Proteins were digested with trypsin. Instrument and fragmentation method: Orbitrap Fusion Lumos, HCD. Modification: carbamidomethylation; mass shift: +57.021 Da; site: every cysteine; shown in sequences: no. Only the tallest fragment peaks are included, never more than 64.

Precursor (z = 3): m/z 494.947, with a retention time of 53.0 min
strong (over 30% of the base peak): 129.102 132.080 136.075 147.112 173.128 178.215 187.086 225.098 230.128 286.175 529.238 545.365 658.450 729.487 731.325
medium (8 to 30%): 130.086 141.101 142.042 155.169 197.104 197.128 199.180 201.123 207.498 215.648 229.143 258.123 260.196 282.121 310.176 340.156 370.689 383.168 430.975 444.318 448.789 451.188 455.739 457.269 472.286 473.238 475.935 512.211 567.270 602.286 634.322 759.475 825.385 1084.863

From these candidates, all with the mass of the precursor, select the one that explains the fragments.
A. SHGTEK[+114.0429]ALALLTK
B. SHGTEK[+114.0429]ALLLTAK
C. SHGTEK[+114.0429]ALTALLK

Option C.

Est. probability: 99%
Identified fragments: y1-H2O = 129.102, y1-NH3 = 130.086, y1 = 147.112, a2 = 197.104, b2 = 225.098, y2 = 260.196, b3 = 282.121, internal ALT = 286.175, b4 = 383.168, y4 = 444.318, internal TEK[+114.0429] = 473.238, b5 = 512.211, y5 = 545.365, y6 = 658.450, y7 = 729.487, b7 = 825.385